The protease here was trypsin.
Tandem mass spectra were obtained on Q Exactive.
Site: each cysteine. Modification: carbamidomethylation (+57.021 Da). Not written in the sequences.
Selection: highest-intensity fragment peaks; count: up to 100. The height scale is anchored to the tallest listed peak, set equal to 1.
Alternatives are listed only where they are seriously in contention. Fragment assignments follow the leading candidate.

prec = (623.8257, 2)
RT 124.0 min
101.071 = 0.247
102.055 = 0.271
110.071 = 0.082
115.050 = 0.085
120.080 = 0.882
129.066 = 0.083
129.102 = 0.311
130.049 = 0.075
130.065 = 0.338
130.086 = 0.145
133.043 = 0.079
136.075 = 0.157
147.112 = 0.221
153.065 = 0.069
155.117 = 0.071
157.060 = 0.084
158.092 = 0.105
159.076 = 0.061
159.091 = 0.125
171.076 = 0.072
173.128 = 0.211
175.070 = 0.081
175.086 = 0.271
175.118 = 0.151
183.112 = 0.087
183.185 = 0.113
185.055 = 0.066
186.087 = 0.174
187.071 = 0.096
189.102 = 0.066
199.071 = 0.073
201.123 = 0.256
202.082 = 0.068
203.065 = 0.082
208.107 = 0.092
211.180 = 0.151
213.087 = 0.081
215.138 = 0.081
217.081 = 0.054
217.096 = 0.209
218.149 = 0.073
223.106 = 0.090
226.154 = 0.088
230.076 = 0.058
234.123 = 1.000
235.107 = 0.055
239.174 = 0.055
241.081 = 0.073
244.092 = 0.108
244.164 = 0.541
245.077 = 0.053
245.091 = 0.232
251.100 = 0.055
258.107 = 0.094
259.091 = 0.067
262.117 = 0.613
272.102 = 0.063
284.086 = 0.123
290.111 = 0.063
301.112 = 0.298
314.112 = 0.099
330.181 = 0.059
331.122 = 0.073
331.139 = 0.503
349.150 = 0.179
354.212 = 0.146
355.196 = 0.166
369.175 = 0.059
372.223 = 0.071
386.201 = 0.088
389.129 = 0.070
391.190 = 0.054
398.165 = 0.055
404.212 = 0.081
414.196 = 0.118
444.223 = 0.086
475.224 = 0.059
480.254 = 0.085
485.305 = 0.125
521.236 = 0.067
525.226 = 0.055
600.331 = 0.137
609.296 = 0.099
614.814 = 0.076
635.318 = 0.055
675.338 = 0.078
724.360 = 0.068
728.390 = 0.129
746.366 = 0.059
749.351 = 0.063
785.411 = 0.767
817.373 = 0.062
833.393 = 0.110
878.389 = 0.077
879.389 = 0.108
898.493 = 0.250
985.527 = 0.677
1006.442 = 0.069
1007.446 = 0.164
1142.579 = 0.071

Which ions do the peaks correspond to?
m/z 147.112: y1
m/z 244.164: y2
m/z 372.223: y3
m/z 485.305: y4
m/z 600.331: y5
m/z 728.390: y6
m/z 785.411: y7
m/z 898.493: y8
m/z 985.527: y9
m/z 262.117: b2
m/z 349.150: b3
m/z 129.102: y1-H2O
m/z 130.086: y1-NH3
m/z 226.154: y2-H2O
m/z 354.212: y3-H2O
m/z 355.196: y3-NH3
m/z 245.091: b2-NH3
m/z 331.139: b3-H2O
m/z 444.223: b4-H2O
m/z 234.123: a2
m/z 614.814: precursor-H2O++
m/z 158.092: internal GQ-CO
m/z 173.128: internal SI-CO
m/z 183.112: internal SI-H2O
m/z 186.087: internal GQ
m/z 201.123: internal SI
m/z 217.096: internal FS-H2O
m/z 235.107: internal FS
m/z 244.092: internal QD
m/z 301.112: internal GQD
m/z 386.201: internal SIGQ
m/z 414.196: internal IGQD
m/z 101.071: imm(Q)
m/z 120.080: imm(F)

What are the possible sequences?
* NFSIGQDIQPK - almost certain, 99%

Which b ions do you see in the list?
b2 and b3.

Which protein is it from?
60S ribosomal protein L7a (bma-rpl-7a.3, A0A1P6CFB8), residues 38 to 48; the same sequence is also encoded elsewhere (other genes: 2).

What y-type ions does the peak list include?
y1, y2, y3, y4, y5, y6, y7, y8 and y9.